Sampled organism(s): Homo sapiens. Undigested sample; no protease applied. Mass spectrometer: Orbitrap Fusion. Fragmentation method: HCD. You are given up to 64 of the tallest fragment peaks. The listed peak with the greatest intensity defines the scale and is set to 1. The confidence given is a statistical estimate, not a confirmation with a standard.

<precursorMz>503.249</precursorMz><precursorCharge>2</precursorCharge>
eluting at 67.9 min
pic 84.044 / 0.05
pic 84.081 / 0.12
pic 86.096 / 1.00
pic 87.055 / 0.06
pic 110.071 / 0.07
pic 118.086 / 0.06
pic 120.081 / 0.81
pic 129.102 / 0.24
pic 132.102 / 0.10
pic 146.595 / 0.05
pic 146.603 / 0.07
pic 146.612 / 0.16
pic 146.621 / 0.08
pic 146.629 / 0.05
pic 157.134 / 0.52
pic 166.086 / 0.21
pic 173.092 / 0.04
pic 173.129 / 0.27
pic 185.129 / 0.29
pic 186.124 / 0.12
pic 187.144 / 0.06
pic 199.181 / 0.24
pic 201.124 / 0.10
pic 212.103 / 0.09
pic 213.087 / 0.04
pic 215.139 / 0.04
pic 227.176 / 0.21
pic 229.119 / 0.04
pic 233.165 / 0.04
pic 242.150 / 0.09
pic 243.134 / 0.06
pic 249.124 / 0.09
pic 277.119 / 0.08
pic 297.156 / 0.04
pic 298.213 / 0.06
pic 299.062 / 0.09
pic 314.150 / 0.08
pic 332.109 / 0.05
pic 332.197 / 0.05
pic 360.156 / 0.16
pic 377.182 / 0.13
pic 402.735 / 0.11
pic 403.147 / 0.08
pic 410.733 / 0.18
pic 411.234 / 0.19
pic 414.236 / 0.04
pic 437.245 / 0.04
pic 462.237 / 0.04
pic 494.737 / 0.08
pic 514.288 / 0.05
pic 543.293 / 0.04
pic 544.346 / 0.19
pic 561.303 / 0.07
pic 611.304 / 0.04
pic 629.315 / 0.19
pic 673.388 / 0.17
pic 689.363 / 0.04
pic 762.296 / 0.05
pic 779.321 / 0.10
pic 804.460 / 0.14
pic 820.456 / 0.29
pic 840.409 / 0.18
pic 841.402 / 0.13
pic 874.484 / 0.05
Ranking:
- ILATDDPNF (confidence 99%)
Mods: none | Chemical formula: C45H68N10O16 | Calculated monoisotopic mass: 1004.4815 Da | Explained intensity: 44% | Bonds covered: 5 of 8 | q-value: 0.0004 | Neutral mass: 1004.483 Da
Interpreted peaks:
mz,ion
86.096,imm(L/I)
87.055,imm(N)
120.081,imm(F)
166.086,y1
173.092,AT internal
199.181,a2
212.103,PN internal
213.087,DP internal
227.176,b2
298.213,b3
332.109,TDD internal
360.156,y3-NH3
377.182,y3
403.147,ATDD internal
494.737,p-NH3++
514.288,b5
611.304,b6-H2O
629.315,b6
762.296,y7-NH3
779.321,y7
840.409,b8
Probably co-isolated: ALFEGKVQL (2+, m/z 502.79): y1 132.102, b2 185.129, b3 332.197, y5 544.346, y6 673.388, y7 820.456